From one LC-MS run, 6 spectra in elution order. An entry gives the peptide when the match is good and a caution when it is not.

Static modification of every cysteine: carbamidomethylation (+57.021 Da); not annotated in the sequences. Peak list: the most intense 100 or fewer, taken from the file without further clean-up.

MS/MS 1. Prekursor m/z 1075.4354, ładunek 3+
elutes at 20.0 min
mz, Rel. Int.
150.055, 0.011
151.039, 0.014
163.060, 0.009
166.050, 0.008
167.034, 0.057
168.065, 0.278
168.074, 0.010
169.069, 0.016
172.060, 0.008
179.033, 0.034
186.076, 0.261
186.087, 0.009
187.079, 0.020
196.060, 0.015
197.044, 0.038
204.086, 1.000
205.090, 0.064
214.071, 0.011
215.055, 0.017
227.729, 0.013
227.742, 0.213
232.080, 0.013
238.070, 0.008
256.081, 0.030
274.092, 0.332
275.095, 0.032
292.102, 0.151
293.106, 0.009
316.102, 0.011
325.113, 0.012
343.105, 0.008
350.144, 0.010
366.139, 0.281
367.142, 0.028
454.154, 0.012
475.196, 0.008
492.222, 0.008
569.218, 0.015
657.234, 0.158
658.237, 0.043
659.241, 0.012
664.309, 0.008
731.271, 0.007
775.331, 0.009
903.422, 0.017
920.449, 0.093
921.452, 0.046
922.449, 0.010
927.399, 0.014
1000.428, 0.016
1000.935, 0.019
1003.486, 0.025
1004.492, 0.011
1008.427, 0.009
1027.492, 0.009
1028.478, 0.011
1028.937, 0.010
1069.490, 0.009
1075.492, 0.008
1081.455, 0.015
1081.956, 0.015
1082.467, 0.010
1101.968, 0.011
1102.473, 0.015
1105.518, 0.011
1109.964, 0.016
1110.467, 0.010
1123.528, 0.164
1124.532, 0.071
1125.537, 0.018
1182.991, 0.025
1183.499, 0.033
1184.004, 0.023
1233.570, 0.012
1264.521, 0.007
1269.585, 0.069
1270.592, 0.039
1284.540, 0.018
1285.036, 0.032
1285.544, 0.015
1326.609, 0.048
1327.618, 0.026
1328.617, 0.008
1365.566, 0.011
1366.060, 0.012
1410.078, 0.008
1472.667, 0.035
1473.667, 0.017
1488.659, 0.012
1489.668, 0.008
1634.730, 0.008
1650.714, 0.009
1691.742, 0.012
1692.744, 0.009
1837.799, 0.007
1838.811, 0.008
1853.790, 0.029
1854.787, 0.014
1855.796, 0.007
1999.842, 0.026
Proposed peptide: unassigned

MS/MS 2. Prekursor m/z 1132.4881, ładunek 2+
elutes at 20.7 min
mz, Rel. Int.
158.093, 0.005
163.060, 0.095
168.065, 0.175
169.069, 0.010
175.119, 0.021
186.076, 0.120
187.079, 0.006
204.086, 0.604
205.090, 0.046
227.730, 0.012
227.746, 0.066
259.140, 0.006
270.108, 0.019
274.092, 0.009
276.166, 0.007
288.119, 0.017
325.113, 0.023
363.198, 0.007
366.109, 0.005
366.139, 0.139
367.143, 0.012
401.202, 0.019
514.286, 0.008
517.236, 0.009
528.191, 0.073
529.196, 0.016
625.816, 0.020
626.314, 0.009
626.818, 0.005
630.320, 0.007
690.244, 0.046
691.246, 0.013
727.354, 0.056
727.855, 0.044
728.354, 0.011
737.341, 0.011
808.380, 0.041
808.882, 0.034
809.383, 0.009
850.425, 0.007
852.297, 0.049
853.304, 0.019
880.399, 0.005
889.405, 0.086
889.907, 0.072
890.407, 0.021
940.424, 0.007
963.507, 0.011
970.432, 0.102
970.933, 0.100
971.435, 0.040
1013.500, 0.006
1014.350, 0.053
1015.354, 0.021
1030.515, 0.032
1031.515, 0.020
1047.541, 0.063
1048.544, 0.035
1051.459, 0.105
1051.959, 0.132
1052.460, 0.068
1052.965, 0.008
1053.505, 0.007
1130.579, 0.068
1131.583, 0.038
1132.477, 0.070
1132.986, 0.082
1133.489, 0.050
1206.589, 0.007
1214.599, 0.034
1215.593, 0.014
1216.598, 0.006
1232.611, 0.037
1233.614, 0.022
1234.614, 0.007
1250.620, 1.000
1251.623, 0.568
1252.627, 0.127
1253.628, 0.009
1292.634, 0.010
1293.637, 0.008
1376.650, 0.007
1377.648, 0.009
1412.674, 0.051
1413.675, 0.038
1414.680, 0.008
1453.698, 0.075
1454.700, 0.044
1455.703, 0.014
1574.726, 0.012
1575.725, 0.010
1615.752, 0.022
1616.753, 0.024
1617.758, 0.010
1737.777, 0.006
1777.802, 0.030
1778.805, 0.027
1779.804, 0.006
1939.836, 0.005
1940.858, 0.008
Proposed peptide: GTEILGN[Glycan:HexNAc2Hex5]STR
Confidence: 90%
Modified residues: an N-glycan of composition HexNAc2Hex5 on N7
Peak labels: 175.119 y1 +R; 288.119 b3 +GTE; 401.202 b4 +I; 270.108 b3-H2O; 168.065 HexNAc-2H2O oxonium; 186.076 HexNAc-H2O oxonium; 204.086 HexNAc oxonium; 366.139 HexHexNAc oxonium; 528.191 Hex2HexNAc oxonium; 625.816 Y1^2; 727.354 Y2^2; 808.380 Y3^2; 889.405 Y4^2; 970.432 Y5^2; 1047.541 Y0; 1250.620 Y1; 1453.698 Y2; 1615.752 Y3; 1777.802 Y4; 169.069 HexNAc-2H2O oxonium M+1; 187.079 HexNAc-H2O oxonium M+1; 205.090 HexNAc oxonium M+1; 367.143 HexHexNAc oxonium M+1; 529.196 Hex2HexNAc oxonium M+1; 626.314 Y1^2 M+1; 626.818 Y1^2 M+2; 727.855 Y2^2 M+1; 728.354 Y2^2 M+2; 808.882 Y3^2 M+1; 809.383 Y3^2 M+2; 889.907 Y4^2 M+1; 890.407 Y4^2 M+2; 970.933 Y5^2 M+1; 971.435 Y5^2 M+2; 1048.544 Y0 M+1; 1251.623 Y1 M+1; 1252.627 Y1 M+2; 1253.628 Y1 M+3; 1454.700 Y2 M+1; 1455.703 Y2 M+2; 1616.753 Y3 M+1; 1617.758 Y3 M+2; 1778.805 Y4 M+1; 1779.804 Y4 M+2

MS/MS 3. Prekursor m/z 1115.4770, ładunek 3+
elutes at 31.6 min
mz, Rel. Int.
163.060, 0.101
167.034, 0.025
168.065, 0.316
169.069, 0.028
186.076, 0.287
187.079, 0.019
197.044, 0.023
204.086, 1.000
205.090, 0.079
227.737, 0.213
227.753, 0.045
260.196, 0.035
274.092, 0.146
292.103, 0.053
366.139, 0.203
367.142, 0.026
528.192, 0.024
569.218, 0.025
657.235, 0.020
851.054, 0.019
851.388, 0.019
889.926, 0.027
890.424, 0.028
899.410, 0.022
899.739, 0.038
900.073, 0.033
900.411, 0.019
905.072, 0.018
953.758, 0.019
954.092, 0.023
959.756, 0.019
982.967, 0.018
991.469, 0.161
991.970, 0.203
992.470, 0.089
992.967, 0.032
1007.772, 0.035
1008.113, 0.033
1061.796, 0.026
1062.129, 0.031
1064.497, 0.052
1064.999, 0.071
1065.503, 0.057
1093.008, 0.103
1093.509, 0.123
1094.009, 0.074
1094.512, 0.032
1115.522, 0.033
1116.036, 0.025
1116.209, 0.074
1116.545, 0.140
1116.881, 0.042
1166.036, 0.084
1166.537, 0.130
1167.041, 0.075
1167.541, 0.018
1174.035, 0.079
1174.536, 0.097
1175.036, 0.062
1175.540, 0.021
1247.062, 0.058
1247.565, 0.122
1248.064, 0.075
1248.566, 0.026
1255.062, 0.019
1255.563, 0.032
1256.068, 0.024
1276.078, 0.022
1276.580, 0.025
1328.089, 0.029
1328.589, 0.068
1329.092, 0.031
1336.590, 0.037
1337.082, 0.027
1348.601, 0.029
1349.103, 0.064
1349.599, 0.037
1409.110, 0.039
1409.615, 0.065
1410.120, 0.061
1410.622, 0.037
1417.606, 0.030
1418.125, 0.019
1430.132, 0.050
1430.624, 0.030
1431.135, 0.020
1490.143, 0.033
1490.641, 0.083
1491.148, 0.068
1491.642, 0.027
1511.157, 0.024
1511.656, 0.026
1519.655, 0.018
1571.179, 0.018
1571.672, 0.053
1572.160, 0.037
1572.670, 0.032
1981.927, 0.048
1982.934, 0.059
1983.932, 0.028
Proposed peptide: WSCDHTQNITYLLK carrying about 1566 Da of N-glycan of unsettled composition
Confidence: 90%
Peak labels: 260.196 y2 +LK; 168.065 HexNAc-2H2O oxonium; 186.076 HexNAc-H2O oxonium; 204.086 HexNAc oxonium; 366.139 HexHexNAc oxonium; 528.192 Hex2HexNAc oxonium; 889.926 Y0^2; 991.469 Y1^2; 1064.497 Y1+Fuc^2; 1093.008 Y2^2; 1166.036 Y2+Fuc^2; 1174.035 Y3^2; 1255.062 Y4^2; 1981.927 Y1; 169.069 HexNAc-2H2O oxonium M+1; 187.079 HexNAc-H2O oxonium M+1; 205.090 HexNAc oxonium M+1; 367.142 HexHexNAc oxonium M+1; 890.424 Y0^2 M+1; 991.970 Y1^2 M+1; 992.470 Y1^2 M+2; 992.967 Y1^2 M+3; 1064.999 Y1+Fuc^2 M+1; 1065.503 Y1+Fuc^2 M+2; 1093.509 Y2^2 M+1; 1094.009 Y2^2 M+2; 1094.512 Y2^2 M+3; 1166.537 Y2+Fuc^2 M+1; 1167.041 Y2+Fuc^2 M+2; 1167.541 Y2+Fuc^2 M+3; 1174.536 Y3^2 M+1; 1175.036 Y3^2 M+2; 1175.540 Y3^2 M+3; 1255.563 Y4^2 M+1; 1256.068 Y4^2 M+2; 1982.934 Y1 M+1; 1983.932 Y1 M+2

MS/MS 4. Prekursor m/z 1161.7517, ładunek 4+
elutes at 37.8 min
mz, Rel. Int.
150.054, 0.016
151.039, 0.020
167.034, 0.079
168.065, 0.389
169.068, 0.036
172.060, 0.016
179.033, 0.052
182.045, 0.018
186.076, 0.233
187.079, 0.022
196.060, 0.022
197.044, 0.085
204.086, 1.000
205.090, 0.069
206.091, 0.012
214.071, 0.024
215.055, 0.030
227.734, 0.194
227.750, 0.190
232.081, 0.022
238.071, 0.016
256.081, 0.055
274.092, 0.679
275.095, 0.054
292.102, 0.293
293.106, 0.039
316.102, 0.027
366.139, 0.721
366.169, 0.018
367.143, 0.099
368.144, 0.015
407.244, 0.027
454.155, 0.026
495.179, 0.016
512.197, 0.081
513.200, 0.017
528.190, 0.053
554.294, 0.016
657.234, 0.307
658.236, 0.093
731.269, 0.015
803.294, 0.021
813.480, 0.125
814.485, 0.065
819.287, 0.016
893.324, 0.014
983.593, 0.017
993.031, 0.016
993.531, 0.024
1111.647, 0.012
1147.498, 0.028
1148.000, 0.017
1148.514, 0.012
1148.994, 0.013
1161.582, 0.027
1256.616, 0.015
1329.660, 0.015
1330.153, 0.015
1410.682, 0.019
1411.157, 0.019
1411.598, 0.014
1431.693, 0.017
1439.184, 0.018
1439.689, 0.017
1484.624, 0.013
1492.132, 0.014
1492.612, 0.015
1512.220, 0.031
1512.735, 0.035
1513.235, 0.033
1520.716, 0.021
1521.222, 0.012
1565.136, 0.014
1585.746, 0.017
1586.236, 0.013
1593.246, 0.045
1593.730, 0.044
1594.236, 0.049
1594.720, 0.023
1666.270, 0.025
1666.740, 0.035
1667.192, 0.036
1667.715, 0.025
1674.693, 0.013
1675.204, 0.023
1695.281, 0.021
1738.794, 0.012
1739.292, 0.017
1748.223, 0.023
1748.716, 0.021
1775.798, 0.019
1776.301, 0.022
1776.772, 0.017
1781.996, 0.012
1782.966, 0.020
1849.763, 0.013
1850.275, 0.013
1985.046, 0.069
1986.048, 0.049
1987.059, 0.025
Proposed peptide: NNVTEIQGIPGAASGLIK, glycosylated (about 2862 Da of glycan, composition uncertain)
Confidence: 90%
Peak labels: 813.480 y9; 407.244 y9^2; 983.593 y11 +GI; 1111.647 y12 +Q; 168.065 HexNAc-2H2O oxonium; 186.076 HexNAc-H2O oxonium; 204.086 HexNAc oxonium; 274.092 NeuAc-H2O oxonium; 292.102 NeuAc oxonium; 366.139 HexHexNAc oxonium; 512.197 HexHexNAcFuc oxonium; 528.190 Hex2HexNAc oxonium; 657.234 HexHexNAcNeuAc oxonium; 993.031 Y1^2; 1256.616 Y4^2; 1781.996 Y0; 1985.046 Y1; 169.068 HexNAc-2H2O oxonium M+1; 187.079 HexNAc-H2O oxonium M+1; 205.090 HexNAc oxonium M+1; 206.091 HexNAc oxonium M+2; 275.095 NeuAc-H2O oxonium M+1; 293.106 NeuAc oxonium M+1; 367.143 HexHexNAc oxonium M+1; 368.144 HexHexNAc oxonium M+2; 513.200 HexHexNAcFuc oxonium M+1; 658.236 HexHexNAcNeuAc oxonium M+1; 814.485 y9 M+1; 993.531 Y1^2 M+1; 1986.048 Y1 M+1; 1987.059 Y1 M+2

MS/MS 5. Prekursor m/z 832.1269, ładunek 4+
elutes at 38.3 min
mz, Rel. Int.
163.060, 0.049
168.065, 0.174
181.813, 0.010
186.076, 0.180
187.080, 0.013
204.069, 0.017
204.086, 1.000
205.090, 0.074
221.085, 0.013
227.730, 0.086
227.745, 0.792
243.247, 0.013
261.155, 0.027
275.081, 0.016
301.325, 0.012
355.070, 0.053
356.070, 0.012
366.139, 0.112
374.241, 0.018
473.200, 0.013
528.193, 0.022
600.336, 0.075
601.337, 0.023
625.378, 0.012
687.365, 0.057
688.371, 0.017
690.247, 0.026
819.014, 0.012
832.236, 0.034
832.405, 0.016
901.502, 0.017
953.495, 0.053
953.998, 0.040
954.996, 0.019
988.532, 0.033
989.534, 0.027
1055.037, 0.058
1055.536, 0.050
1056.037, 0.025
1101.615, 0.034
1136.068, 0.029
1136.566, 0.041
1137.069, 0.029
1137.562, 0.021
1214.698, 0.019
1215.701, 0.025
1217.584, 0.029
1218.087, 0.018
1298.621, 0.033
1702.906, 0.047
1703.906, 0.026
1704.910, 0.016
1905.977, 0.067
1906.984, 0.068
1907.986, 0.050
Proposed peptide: N[Glycan:HexNAc4Hex5]CTLLLSTLSPELGGK
Confidence: 90%
Modified residues: an N-glycan of composition HexNAc4Hex5 on N1
Peak labels: 261.155 y3 +GGK; 374.241 y4 +L; 600.336 y6 +PE; 687.365 y7 +S; 901.502 y9 +TL; 988.532 y10 +S; 1101.615 y11 +L; 1214.698 y12 +L; 275.081 b2 +NC; 168.065 HexNAc-2H2O oxonium; 186.076 HexNAc-H2O oxonium; 204.086 HexNAc oxonium; 366.139 HexHexNAc oxonium; 528.193 Hex2HexNAc oxonium; 953.495 Y1^2; 1055.037 Y2^2; 1136.068 Y3^2; 1702.906 Y0; 1905.977 Y1; 187.080 HexNAc-H2O oxonium M+1; 205.090 HexNAc oxonium M+1; 601.337 y6 M+1; 688.371 y7 M+1; 953.998 Y1^2 M+1; 989.534 y10 M+1; 1055.536 Y2^2 M+1; 1056.037 Y2^2 M+2; 1136.566 Y3^2 M+1; 1137.069 Y3^2 M+2; 1137.562 Y3^2 M+3; 1215.701 y12 M+1; 1703.906 Y0 M+1; 1704.910 Y0 M+2; 1906.984 Y1 M+1; 1907.986 Y1 M+2

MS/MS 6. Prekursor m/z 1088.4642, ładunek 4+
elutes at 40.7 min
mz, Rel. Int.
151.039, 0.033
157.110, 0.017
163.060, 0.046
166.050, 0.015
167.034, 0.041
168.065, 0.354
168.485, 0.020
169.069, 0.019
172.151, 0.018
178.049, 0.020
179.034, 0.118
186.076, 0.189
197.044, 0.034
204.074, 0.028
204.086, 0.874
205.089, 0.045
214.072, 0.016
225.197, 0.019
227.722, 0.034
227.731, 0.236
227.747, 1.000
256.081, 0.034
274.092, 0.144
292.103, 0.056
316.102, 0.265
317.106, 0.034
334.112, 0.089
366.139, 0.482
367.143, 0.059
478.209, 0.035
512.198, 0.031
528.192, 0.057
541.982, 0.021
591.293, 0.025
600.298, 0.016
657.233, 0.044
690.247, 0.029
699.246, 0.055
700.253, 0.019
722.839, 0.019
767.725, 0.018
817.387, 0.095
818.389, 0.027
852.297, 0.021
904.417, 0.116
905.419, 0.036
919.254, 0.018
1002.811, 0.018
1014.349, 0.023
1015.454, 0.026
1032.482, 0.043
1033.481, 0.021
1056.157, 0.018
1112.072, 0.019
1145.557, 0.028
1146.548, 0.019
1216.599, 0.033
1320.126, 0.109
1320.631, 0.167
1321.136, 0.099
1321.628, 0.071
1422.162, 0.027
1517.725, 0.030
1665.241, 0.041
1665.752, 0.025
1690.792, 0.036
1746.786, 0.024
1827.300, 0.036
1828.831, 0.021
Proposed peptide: SLGEVNFTATAEALQSPELCGNK with an N-glycan of about 1915 Da, composition not settled
Confidence: 90%
Peak labels: 478.209 y4; 591.293 y5 +L; 817.387 y7 +PE; 904.417 y8 +S; 1032.482 y9 +Q; 1145.557 y10 +L; 1216.599 y11 +A; 1517.725 y14 +TAE; 600.298 b6; 1015.454 y9-NH3; 168.065 HexNAc-2H2O oxonium; 186.076 HexNAc-H2O oxonium; 204.086 HexNAc oxonium; 366.139 HexHexNAc oxonium; 512.198 HexHexNAcFuc oxonium; 528.192 Hex2HexNAc oxonium; 1056.157 Y4^3; 1320.126 Y1^2; 169.069 HexNAc-2H2O oxonium M+1; 205.089 HexNAc oxonium M+1; 367.143 HexHexNAc oxonium M+1; 818.389 y7 M+1; 905.419 y8 M+1; 1033.481 y9 M+1; 1320.631 Y1^2 M+1; 1321.136 Y1^2 M+2; 1321.628 Y1^2 M+3

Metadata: Digestion of the proteins employed trypsin. Fragmentation used: HCD.